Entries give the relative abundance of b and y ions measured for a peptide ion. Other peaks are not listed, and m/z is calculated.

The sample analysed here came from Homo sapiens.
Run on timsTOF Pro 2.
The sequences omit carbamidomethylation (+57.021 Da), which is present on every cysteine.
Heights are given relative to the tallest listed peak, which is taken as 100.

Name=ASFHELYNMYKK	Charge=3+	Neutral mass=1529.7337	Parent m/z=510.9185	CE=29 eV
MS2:
275.208(61) [y2]
438.271(55) [y3]
443.204(30) [b4]
481.722(33) [b8^2+]
544.776(56) [y8^2+]
569.312(35) [y4]
572.246(42) [b5]
613.305(41) [y9^2+]
683.354(40) [y5]
685.330(100) [b6]
686.840(41) [y10^2+]
730.356(60) [y11^2+]
846.418(34) [y6]
848.394(28) [b7]
959.502(28) [y7]
962.437(23) [b8]
1088.544(12) [y8]
1256.541(25) [b10]

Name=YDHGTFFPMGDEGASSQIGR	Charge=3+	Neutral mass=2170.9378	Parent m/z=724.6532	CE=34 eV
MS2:
232.140(35) [y2]
345.224(42) [y3]
416.156(22) [b3]
452.728(32) [y9^2+]
473.178(39) [b4]
473.283(38) [y4]
483.211(76) [b8^2+]
510.241(72) [y10^2+]
538.752(27) [y11^2+]
548.732(41) [b9^2+]
560.315(78) [y5]
574.226(68) [b5]
577.242(56) [b10^2+]
604.272(53) [y12^2+]
634.756(39) [b11^2+]
647.347(95) [y6]
652.799(61) [y13^2+]
699.277(5) [b12^2+]
718.384(64) [y7]
721.294(52) [b6]
726.333(47) [y14^2+]
727.788(45) [b13^2+]
763.306(32) [b14^2+]
775.406(80) [y8]
806.822(27) [b15^2+]
850.338(47) [b16^2+]
868.362(100) [b7]
904.448(37) [y9]
965.415(33) [b8]
970.910(31) [b18^2+]
999.420(51) [b19^2+]
1019.475(18) [y10]
1076.497(45) [y11]
1096.456(47) [b9]
1153.477(24) [b10]
1207.537(46) [y12]
1268.504(6) [b11]
1304.590(27) [y13]
1397.547(22) [b12]
1454.568(15) [b13]

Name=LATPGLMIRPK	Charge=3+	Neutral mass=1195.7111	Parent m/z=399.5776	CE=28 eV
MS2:
322.699(60) [y5^2+]
400.267(69) [y3]
407.752(46) [y7^2+]
456.278(28) [y8^2+]
506.802(39) [y9^2+]
513.351(100) [y4]
644.391(72) [y5]
684.375(27) [b7]
757.475(29) [y6]
797.459(51) [b8]
814.497(37) [y7]
911.549(45) [y8]

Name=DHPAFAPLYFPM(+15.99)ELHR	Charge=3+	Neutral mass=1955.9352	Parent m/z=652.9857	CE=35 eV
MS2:
253.093(73) [b2]
320.148(51) [b6^2+]
351.174(51) [y5^2+]
368.674(51) [b7^2+]
399.700(50) [y6^2+]
421.183(37) [b4]
425.262(13) [y3]
473.234(46) [y7^2+]
554.305(43) [y4]
568.251(62) [b5]
639.289(62) [b6]
659.834(40) [y10^2+]
695.353(33) [y11^2+]
701.340(34) [y5]
736.341(25) [b7]
798.393(100) [y6]
849.425(97) [b8]
852.932(38) [y14^2+]
921.461(11) [y15^2+]
945.461(27) [y7]
1012.489(65) [b9]
1108.524(31) [y8]
1159.557(20) [b10]
1221.609(25) [y9]
1318.661(25) [y10]

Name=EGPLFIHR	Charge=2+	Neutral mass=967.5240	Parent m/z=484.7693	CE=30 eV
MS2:
312.178(78) [y2]
425.262(71) [y3]
544.277(62) [b5]
572.330(100) [y4]
685.414(43) [y5]
782.467(62) [y6]
839.489(47) [y7]

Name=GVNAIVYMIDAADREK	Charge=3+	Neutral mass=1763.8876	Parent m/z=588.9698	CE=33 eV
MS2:
432.257(77) [y3]
524.758(77) [y9^2+]
547.283(84) [y4]
618.321(29) [y5]
655.824(100) [y11^2+]
689.358(72) [y6]
804.385(91) [y7]
804.906(88) [y14^2+]
917.469(55) [y8]
1048.509(60) [y9]
1211.573(57) [y10]
1310.641(37) [y11]

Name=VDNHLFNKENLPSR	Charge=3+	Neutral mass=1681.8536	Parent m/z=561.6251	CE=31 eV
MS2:
359.204(100) [y3]
466.204(52) [b4]
472.288(50) [y4]
479.259(20) [y8^2+]
484.751(69) [b8^2+]
552.793(85) [y9^2+]
579.289(63) [b5]
586.331(58) [y5]
606.294(48) [b10^2+]
609.336(47) [y10^2+]
662.836(34) [b11^2+]
677.865(55) [y11^2+]
715.373(49) [y6]
726.357(34) [b6]
734.886(39) [y12^2+]
792.400(79) [y13^2+]
840.400(62) [b7]
843.468(26) [y7]
957.511(26) [y8]
968.495(28) [b8]
1104.580(68) [y9]

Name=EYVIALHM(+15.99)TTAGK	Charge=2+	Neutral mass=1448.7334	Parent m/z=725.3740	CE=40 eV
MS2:
275.171(44) [y3]
293.113(96) [b2]
376.219(33) [y4]
392.182(55) [b3]
477.267(83) [y5]
505.266(45) [b4]
576.303(47) [b5]
624.302(49) [y6]
689.387(58) [b6]
761.361(100) [y7]
874.445(70) [y8]
945.482(71) [y9]
1058.566(49) [y10]
1157.635(31) [y11]
1175.577(45) [b10]
1246.614(34) [b11]
1303.635(37) [b12]

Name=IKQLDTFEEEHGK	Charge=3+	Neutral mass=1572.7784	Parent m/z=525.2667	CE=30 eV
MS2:
242.186(12) [b2]
341.193(52) [y3]
364.664(81) [y6^2+]
370.245(48) [b3]
438.198(59) [y7^2+]
470.236(75) [y4]
483.329(60) [b4]
598.356(78) [b5]
599.278(87) [y5]
602.778(79) [y10^2+]
666.807(100) [y11^2+]
699.404(36) [b6]
728.321(62) [y6]
730.854(69) [y12^2+]
846.472(9) [b7]
875.389(67) [y7]
976.437(39) [y8]
1091.464(21) [y9]
1204.548(45) [y10]
1332.607(77) [y11]

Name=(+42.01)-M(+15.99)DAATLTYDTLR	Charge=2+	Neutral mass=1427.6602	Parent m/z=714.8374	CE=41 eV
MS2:
305.080(100) [b2]
376.117(30) [b3]
389.251(64) [y3]
447.154(31) [b4]
504.278(46) [y4]
548.202(45) [b5]
667.341(38) [y5]
768.389(40) [y6]
881.473(89) [y7]
982.520(75) [y8]
1053.557(12) [y9]
1124.595(29) [y10]
1239.622(51) [y11]